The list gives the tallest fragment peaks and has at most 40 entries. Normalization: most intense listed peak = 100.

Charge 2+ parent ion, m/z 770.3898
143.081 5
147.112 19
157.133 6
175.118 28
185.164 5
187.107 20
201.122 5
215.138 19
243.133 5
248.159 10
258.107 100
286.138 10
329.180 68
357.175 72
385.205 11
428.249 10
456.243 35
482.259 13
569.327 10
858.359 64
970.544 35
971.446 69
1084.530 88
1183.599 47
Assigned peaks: 243.133 [b2], 357.175 [b3], 456.243 [b4], 215.138 [a2], 329.180 [a3], 428.249 [a4], 258.107 [int AEG], 286.138 [int EVG]
What it could be:
  ELNVEAEGIEVGPSP (prob. 0.55)

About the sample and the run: Recorded for this sample: organism: Homo sapiens; material: dental calculus (archaeological); extract: SP3 protein extraction, trypsin digest. The proteins underwent trypsin digestion. The instrument in this experiment was Q Exactive.